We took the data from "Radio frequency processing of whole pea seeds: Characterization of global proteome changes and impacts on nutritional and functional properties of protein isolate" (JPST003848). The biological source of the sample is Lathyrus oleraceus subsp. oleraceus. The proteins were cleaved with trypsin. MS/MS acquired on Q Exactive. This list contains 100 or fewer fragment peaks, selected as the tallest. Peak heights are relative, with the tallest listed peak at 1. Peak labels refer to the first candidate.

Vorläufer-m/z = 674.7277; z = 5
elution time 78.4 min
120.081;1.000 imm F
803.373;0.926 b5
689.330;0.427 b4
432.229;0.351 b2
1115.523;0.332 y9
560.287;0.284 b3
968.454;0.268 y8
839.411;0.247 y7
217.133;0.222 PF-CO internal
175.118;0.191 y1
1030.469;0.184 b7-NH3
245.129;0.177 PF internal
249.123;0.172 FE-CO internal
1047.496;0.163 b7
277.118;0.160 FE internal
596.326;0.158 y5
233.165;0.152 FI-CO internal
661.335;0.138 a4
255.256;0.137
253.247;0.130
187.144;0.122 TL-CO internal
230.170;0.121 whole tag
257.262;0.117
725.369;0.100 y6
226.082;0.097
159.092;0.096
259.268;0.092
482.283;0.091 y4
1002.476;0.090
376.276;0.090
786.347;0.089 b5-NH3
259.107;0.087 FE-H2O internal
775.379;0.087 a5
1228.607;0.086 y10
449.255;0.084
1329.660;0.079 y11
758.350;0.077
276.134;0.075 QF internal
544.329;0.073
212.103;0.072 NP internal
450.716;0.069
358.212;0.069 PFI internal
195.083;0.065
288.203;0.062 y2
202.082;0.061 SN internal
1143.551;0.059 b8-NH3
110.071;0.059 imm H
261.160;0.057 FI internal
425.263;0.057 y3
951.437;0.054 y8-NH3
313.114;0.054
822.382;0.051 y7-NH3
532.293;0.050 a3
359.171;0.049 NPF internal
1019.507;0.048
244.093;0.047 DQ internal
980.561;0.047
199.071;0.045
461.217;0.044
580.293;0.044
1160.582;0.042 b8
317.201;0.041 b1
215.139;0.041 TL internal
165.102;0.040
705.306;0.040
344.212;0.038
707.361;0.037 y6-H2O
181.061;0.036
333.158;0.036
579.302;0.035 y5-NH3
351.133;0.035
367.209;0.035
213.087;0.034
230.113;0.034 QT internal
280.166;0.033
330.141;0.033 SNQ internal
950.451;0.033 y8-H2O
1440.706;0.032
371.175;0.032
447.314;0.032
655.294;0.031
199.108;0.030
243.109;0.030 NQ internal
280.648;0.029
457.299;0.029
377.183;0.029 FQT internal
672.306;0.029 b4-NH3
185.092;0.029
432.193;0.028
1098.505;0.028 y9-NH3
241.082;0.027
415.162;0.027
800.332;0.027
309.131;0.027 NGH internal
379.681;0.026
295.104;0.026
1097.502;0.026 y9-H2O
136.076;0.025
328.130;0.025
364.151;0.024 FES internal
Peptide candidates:
1. [+229.1629]-SDQENPFIFESNQFQTLFENENGHIR, 99%
Chemical formula: C146[13C]4H218N39[15N]O49
Calculated mass: 3368.5901 Da
Backbone bonds with an ion: 18 of 25
From protein: Cupin type-1 domain-containing protein (KIW84_056028, A0A9D4X1R0)
Residues: 30-55
Observed mass: 3368.602 Da
Residues whose order the peaks leave open: P6-F7, F9-Q15